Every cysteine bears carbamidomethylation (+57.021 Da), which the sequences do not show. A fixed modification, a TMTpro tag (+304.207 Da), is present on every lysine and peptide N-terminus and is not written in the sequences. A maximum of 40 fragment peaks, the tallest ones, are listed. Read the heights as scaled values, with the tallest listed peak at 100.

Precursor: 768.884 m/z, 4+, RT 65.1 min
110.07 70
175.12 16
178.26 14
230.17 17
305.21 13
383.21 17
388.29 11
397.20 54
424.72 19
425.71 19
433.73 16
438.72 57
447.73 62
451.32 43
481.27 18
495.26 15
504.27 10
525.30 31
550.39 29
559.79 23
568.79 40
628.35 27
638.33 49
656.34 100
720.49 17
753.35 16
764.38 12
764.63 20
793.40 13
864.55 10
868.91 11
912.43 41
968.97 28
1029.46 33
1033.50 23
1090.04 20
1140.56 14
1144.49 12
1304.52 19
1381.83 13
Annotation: [(110.07, "imm(H)"), (175.12, "y1"), (305.21, "intact tag"), (397.20, "b4 2+"), (438.72, "b5-H2O 2+"), (447.73, "b5 2+"), (495.26, "b6-H2O 2+"), (504.27, "b6 2+"), (525.30, "b2"), (559.79, "b7-H2O 2+"), (568.79, "b7 2+"), (628.35, "a3"), (638.33, "y5"), (656.34, "b3"), (753.35, "y6"), (764.38, "precursor-H2O 4+"), (764.63, "precursor-NH3 4+"), (793.40, "b4"), (868.91, "y11 2+"), (912.43, "y12 2+"), (968.97, "y13 2+"), (1029.46, "y8"), (1033.50, "y14 2+"), (1090.04, "y15 2+"), (1140.56, "y16 2+"), (1144.49, "y9"), (1304.52, "y10")]
Proposed peptide: YGMHTLEISKCDFEDTAQYR
Reliability: 0.99
Chemical formula: C122[13C]14H208N30[15N]4O42S2; Explained intensity: 77%; Bonds covered: 14 of 19; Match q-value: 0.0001; Measured neutral mass: 3071.507 Da; Stretches of unproven order: Y1-G2, F13-E14, T16-Y19

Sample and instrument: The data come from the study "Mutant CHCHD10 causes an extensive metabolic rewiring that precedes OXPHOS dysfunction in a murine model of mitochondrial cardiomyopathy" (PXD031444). Sample species: Mus musculus. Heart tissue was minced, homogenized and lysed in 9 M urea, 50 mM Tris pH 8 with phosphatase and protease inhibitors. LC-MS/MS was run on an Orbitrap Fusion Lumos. Conditions of this sample: material: heart. The protease here was trypsin. Instrument: Orbitrap Fusion Lumos (fragmentation by HCD).